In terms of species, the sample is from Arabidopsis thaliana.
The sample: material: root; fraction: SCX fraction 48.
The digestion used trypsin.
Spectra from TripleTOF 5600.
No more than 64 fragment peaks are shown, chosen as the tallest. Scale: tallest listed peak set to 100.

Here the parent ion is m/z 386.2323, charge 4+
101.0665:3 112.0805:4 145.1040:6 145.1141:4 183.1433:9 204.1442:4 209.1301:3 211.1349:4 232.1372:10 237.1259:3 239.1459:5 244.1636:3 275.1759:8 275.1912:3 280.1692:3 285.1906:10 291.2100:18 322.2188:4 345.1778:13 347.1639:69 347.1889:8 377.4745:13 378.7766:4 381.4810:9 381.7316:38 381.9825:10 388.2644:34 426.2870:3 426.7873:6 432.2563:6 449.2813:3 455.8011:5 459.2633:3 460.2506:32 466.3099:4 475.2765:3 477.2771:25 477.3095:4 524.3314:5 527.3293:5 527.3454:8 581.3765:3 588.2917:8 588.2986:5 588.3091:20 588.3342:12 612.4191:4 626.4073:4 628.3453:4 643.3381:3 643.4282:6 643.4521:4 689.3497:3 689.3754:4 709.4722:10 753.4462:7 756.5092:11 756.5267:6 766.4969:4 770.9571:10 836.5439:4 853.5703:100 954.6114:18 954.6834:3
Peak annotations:
291.2100	y(1)
388.2644	y(2)
643.4282	y(4)
322.2188	y(4) 2+
756.5267	y(5)
853.5703	y(6)
285.1906	y(6) 3+
954.6114	y(7)
232.1372	b(1)
347.1639	b(2)
460.2506	b(3)
588.3091	b(4)
689.3497	b(5)
527.3454	y(3)-NH3
626.4073	y(4)-NH3
836.5439	y(6)-NH3
204.1442	a(1)
432.2563	a(3)
381.7316	precursor-H2O 4+
381.9825	precursor-NH3 4+
466.3099	int. PLVR
Proposed peptide: (+144.10)-SDLQTPLVRPK(+144.10) - 0.99
Modified residues: an iTRAQ 4-plex tag on the N-terminus and an iTRAQ 4-plex tag on K11
Molecular formula: C63[13C]6H120N18[15N]2O19
Monoisotopic mass: 1540.9181 Da
Precursor error: -11.6 ppm
Matched intensity: 61%
Bond coverage: 9 of 10
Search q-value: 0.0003
Species: Arabidopsis thaliana
Precursor neutral mass: 1540.900 Da